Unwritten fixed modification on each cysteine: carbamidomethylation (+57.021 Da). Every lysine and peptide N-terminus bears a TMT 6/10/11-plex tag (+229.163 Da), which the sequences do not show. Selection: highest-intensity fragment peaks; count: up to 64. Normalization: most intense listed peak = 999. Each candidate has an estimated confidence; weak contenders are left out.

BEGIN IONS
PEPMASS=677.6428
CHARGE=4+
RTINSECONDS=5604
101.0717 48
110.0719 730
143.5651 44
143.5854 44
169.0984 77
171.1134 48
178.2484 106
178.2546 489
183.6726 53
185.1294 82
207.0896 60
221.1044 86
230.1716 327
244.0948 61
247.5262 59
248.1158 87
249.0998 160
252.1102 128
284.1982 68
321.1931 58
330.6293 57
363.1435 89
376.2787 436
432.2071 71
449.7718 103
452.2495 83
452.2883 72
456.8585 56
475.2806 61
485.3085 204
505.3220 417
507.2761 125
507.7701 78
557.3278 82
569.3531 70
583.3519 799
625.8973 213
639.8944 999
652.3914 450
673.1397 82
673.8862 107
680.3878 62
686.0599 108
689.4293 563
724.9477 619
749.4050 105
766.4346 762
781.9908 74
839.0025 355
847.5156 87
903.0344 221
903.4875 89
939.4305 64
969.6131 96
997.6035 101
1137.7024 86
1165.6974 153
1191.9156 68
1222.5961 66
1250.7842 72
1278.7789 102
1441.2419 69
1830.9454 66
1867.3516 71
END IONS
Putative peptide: STRPINVPAIVALDQHNFEK
Confidence in the match: 99%
Precursor mass error: +7.3 ppm; Bond coverage: 12 of 19; Protein match: Aliphatic sulfonates family ABC transporter, periplsmic ligand-binding protein (Dhaf_3641, B8FQX1); Organism: Desulfitobacterium hafniense
Fragment assignments: 101.0717 (immonium Q), 110.0719 (immonium H), 169.0984 (internal PA), 171.1134 (internal VA), 185.1294 (internal AI), 230.1716 (intact tag), 244.0948 (internal DQ), 252.1102 (internal HN), 284.1982 (internal AIV), 376.2787 (y1), 449.7718 (b6++), 452.2495 (y5++), 452.2883 (internal PAIVA), 505.3220 (y2), 507.2761 (y6-H2O++), 507.7701 (y6-NH3++), 557.3278 (b3-NH3), 583.3519 (b9++), 639.8944 (b10++), 652.3914 (y3), 673.1397 (p-H2O++++), 686.0599 (b17+++), 689.4293 (b11++), 724.9477 (b12++), 749.4050 (y4-NH3), 766.4346 (y4), 839.0025 (b14++), 903.0344 (b15++), 903.4875 (y5), 969.6131 (a7), 997.6035 (b7), 1137.7024 (a9), 1165.6974 (b9), 1250.7842 (a10), 1278.7789 (b10)

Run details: Sample source (organism): Desulfitobacterium hafniense DCB-2. Experimental condition: strain: DCB-2; material: cells; extract: OFF-Gel peptide fraction; fraction: 09. enzyme=trypsin. The instrument was Orbitrap Fusion Lumos, and the fragmentation method was HCD.